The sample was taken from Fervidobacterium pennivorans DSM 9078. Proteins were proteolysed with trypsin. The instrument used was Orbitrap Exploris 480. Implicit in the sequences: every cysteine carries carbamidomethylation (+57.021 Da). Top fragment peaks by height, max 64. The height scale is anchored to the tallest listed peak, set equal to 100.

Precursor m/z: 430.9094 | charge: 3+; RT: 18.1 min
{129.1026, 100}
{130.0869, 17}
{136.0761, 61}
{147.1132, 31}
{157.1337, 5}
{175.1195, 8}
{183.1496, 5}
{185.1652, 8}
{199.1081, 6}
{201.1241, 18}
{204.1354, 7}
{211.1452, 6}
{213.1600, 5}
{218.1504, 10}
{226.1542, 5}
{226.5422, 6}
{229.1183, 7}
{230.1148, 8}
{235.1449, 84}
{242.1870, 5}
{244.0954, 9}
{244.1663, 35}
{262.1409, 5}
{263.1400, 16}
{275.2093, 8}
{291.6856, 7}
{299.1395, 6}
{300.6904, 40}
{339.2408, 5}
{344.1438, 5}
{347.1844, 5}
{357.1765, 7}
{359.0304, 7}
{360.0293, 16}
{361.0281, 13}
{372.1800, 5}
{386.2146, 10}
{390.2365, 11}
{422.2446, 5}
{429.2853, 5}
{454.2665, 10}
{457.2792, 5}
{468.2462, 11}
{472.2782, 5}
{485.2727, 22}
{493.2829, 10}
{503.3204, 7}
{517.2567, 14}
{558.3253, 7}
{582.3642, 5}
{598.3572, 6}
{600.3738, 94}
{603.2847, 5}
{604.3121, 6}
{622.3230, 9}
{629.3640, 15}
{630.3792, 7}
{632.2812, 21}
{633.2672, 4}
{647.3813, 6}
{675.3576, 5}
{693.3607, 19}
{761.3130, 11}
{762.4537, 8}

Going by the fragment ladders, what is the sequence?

Since the precursor at m/z 430.9094 has charge 3+, its neutral mass is 1289.706 Da.

y series read C-terminus first; origin at water plus a proton (19.018):
y1 147.1132: +128.0954 = K
y2 275.2093: +128.0961 = K
y3 422.2446: +147.0353 = M(+15.99)
y4 493.2829: +71.0383 = A
y5 622.3230: +129.0401 = E
y6 693.3607: +71.0377 = A
The last y ion falls 597.35 short of MH+, which corresponds to an unread stretch

Series: b; read from: N-terminus; start: a proton (1.007):
b(n) 485.2727: +484.2654 = an unread stretch
b(n) 598.3572: +113.0845 = L/I

The steps fix [gap 484.2654]LAEAM(+15.99)KK, where a mass stands for residues that they leave open. Read L as L or I.

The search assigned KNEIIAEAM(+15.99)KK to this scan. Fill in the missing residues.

The gap of 484.2654 is KNEI, calculated 484.265.
Peptide mass: 1289.701 Da (calculated).

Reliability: almost certain, 99%
Annotated peaks: y1-H2O (129.1026) | y1-NH3 (130.0869) | y1 (147.1132) | y2 (275.2093) | y6++ (347.1844) | y3 (422.2446) | y4-CH4SO (429.2853) | a4 (457.2792) | b4-NH3 (468.2462) | b4 (485.2727) | y4 (493.2829) | y5-CH4SO (558.3253) | b5 (598.3572) | y5-H2O (604.3121) | y5 (622.3230) | y6-CH4SO (629.3640) | y6-H2O (675.3576) | y6 (693.3607)